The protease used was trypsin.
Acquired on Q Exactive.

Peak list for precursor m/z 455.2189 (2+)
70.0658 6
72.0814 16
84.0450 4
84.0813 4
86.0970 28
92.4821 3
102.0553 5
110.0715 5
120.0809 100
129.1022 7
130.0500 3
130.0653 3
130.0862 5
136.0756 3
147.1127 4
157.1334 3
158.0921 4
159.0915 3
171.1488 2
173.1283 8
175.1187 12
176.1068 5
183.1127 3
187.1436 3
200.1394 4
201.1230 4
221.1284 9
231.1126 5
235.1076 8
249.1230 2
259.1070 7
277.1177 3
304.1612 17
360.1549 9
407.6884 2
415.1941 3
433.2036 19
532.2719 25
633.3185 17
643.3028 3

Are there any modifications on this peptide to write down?
Yes, record acetylation on the N-terminus.

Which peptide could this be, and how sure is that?
[+42.0106]-SFTVEER, very strong

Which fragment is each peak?
120.08 → immonium F
532.27 → y4
433.20 → y3
633.32 → y5
304.16 → y2
72.08 → immonium V
175.12 → y1
360.15 → b3-H2O
173.13 → internal TV-CO
259.11 → b2-H2O
102.06 → a1
201.12 → internal TV
84.05 → immonium E-H2O
158.09 → y1-NH3
183.11 → internal TV-H2O
130.05 → b1
277.12 → b2
415.19 → y3-H2O
249.12 → a2